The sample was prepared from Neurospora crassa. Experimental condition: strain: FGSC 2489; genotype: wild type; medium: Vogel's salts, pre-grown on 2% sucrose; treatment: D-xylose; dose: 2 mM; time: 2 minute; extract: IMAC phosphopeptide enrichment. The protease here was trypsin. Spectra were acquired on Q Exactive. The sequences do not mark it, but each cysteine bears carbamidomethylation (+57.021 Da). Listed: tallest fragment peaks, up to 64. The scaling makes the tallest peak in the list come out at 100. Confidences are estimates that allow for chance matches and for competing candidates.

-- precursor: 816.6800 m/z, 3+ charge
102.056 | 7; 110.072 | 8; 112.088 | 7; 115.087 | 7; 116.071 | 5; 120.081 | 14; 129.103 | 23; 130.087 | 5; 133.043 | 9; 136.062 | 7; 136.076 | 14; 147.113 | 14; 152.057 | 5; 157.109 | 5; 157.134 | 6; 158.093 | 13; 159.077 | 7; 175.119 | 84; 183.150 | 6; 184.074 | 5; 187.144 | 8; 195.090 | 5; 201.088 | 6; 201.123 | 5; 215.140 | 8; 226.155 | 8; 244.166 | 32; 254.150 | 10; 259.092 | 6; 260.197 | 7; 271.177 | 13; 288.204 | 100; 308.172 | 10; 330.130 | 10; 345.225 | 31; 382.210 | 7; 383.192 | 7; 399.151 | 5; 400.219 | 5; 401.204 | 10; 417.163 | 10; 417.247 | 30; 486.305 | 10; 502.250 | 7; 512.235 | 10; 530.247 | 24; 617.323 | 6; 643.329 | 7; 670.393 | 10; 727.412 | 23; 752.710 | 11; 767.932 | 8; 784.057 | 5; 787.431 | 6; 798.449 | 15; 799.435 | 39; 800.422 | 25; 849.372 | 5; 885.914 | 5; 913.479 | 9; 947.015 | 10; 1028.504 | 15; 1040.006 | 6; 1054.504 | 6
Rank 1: GHLLES[+79.9663]DDECAIDDAGPLDGLR
Conf.: 90%
PTMs: phosphorylation on S6
Molecular formula: C97H155N28O42PS
Monoisotopic mass: 2447.0312 Da
Bonds covered: 10 of 21
Taxon: Neurospora crassa
Precursor neutral mass: 2447.018 Da
Peak assignments: 175.119 [y1], 288.204 [y2], 345.225 [y3], 670.393 [y6], 727.412 [y7], 798.449 [y8], 913.479 [y9], 1028.504 [y10], 195.090 [b2], 308.172 [b3], 157.109 [y1-H2O], 158.093 [y1-NH3], 271.177 [y2-NH3], 849.372 [b8-H3PO4], 383.192 [GPLD internal], 102.056 [imm E], 110.072 [imm H], 112.088 [imm R-NH3], 133.043 [imm C(cam)]